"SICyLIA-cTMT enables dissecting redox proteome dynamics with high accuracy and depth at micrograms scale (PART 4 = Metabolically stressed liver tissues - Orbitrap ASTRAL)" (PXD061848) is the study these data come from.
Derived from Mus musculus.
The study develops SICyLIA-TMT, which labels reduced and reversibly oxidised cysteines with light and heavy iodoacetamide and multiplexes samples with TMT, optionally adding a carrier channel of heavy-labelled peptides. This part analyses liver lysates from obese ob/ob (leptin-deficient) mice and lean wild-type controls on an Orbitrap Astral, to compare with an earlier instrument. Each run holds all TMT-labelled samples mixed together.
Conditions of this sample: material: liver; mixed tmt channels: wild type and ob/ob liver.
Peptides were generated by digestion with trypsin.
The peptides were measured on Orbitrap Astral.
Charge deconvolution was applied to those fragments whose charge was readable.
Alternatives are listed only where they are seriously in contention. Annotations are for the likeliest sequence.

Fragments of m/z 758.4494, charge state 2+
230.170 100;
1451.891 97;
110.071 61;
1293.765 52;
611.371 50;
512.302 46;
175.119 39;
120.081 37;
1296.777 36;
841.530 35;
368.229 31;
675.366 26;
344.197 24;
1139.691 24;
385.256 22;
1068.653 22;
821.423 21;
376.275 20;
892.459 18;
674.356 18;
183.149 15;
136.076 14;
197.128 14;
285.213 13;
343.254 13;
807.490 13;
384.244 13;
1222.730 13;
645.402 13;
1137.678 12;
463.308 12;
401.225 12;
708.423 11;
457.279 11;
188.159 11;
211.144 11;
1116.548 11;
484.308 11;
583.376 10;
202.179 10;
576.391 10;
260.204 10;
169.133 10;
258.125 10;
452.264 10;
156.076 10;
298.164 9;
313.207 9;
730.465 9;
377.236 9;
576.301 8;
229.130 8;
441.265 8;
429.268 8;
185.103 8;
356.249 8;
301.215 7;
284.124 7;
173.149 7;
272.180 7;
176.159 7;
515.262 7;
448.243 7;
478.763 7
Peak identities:
  120.081 imm F
  175.119 y1
  230.170 whole tag
  344.197 int. PVF
  368.229 y3-NH3
  384.244 b2-CH4SO
  385.256 y3
  441.265 b3-CH4SO
  448.243 b2
  457.279 int. PVFI
  512.302 b4-CH4SO
  576.301 b4
  611.371 b5-CH4SO
  645.402 y5
  675.366 b5
  708.423 b6-CH4SO
  807.490 b7-CH4SO
  841.530 y7
  1068.653 y10
  1139.691 y11
Leading candidate: [TMT6plex]-M[Oxidation]AGAVPVFIPLR
Certainty: secure, 99%
Modified residues: a TMT 6/10/11-plex tag on the N-terminus and oxidation on M1; Molecular formula: C68[13C]4H119N16[15N]O16S; Calculated monoisotopic mass: 1514.8846 Da; Intensity explained: 44%; Protein: Kynurenine--oxoglutarate transaminase 3 (Kyat3, Q71RI9)